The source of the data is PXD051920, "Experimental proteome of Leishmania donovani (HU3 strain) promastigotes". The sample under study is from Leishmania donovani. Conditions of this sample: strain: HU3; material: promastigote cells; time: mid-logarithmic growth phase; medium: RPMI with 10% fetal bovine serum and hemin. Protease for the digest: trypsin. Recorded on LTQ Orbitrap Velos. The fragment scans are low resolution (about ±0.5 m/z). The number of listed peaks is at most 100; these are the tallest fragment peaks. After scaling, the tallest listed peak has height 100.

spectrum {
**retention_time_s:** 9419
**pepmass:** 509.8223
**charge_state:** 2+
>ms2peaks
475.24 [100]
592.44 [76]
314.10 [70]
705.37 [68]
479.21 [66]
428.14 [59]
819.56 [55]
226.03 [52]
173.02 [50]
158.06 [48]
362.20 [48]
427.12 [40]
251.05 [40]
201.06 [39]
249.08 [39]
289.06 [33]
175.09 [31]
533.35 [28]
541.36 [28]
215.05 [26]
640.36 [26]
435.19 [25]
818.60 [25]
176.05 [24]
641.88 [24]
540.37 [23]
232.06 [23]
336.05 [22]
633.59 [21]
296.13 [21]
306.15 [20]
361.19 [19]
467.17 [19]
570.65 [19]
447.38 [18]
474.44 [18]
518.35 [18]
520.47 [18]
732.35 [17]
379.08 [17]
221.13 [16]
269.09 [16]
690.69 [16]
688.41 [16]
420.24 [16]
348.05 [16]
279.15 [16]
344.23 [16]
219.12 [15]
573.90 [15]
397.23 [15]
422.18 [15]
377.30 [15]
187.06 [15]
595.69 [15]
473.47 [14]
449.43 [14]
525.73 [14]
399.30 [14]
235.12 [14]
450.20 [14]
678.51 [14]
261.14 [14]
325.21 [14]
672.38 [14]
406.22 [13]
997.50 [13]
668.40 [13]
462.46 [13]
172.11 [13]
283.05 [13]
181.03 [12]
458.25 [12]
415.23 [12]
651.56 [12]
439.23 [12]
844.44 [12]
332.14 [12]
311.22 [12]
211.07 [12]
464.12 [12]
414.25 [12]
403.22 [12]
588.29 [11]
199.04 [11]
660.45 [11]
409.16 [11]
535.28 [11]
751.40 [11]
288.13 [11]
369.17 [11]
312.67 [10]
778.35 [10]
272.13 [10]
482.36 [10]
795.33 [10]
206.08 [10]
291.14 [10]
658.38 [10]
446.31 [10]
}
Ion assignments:
173.02 → a2+
201.06 → b2+
261.14 → y2+
296.13 → b3-H2O+
314.10 → b3+
332.14 → y3+
427.12 → b4+
479.21 → y4+
540.37 → b5+
592.44 → y5+
705.37 → y6+
818.60 → y7+
Candidate: SLLLIFANK
Confidence: 0.99
Formula: C49H83N11O12 | Precursor mass error: +7.6 ppm | Intensity explained: 23% | Cleavages seen: 6 of 8 | Order not fixed by the main ion series: S1-L2, N8-K9